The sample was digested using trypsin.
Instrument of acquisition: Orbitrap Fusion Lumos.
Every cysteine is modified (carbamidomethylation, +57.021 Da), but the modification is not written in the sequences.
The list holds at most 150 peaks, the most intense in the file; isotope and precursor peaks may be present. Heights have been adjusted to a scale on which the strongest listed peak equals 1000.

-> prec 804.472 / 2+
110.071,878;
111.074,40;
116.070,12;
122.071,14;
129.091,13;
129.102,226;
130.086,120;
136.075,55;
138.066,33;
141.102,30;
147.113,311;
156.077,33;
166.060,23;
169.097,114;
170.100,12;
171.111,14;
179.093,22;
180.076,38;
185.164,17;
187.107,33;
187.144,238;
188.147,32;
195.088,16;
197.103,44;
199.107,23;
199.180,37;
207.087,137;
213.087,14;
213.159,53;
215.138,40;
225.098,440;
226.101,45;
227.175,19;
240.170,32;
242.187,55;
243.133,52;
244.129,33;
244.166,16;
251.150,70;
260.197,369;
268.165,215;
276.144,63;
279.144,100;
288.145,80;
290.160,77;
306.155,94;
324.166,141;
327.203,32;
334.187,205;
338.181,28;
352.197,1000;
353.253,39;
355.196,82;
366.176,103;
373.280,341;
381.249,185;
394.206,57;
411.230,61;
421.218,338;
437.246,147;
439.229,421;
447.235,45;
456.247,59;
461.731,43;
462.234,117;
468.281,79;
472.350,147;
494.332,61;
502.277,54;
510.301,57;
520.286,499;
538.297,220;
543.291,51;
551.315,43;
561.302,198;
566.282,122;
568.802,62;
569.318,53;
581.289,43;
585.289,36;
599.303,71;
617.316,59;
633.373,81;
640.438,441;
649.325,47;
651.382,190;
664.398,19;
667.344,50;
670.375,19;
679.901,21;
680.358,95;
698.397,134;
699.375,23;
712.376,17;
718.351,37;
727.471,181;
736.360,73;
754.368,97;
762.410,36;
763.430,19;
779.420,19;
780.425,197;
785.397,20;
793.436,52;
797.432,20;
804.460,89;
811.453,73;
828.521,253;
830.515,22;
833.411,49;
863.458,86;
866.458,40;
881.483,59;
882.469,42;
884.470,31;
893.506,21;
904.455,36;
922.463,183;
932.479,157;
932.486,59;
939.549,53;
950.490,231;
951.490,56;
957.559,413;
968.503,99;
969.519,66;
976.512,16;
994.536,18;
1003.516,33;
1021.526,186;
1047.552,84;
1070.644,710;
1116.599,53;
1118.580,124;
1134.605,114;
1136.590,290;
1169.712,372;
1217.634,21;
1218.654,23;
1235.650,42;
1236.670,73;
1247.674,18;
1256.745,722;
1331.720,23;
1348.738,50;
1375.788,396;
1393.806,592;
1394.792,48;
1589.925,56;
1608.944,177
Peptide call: TIHSVLETSPAVLLK
Certainty: secure
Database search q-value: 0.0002
Measured neutral mass: 1606.929 Da
Annotation:
mz,ion
147.113,y(1)
260.197,y(2)
373.280,y(3)
472.350,y(4)
640.438,y(6)
727.471,y(7)
828.521,y(8)
957.559,y(9)
1070.644,y(10)
1169.712,y(11)
1256.745,y(12)
1393.806,y(13)
215.138,b(2)
352.197,b(3)
439.229,b(4)
538.297,b(5)
651.382,b(6)
780.425,b(7)
968.503,b(9)
1136.590,b(11)
568.802,b(11)²⁺
1235.650,b(12)
1348.738,b(13)
129.102,y(1)-H2O
130.086,y(1)-NH3
242.187,y(2)-H2O
939.549,y(9)-H2O
1375.788,y(13)-H2O
334.187,b(3)-H2O
421.218,b(4)-H2O
520.286,b(5)-H2O
633.373,b(6)-H2O
762.410,b(7)-H2O
863.458,b(8)-H2O
950.490,b(9)-H2O
1047.552,b(10)-H2O
1118.580,b(11)-H2O
187.144,a(2)
510.301,a(5)
141.102,int. PA-CO
169.097,int. PA
171.111,int. AV
185.164,int. VL-CO
187.107,int. SV
197.103,int. HS-CO
199.180,int. LL-CO
207.087,int. HS-H2O
213.159,int. VL
225.098,int. HS
227.175,int. LL
243.133,int. LE
251.150,int. IH
268.165,int. PAV
306.155,int. HSV-H2O
324.166,int. HSV
338.181,int. IHS
355.196,int. SPAV
381.249,int. PAVL
494.332,int. PAVLL
110.071,imm. H
111.074,imm. H+i
170.100,int. PA+i
188.147,a(2)+i
226.101,int. HS+i
951.490,b(9)-H2O+i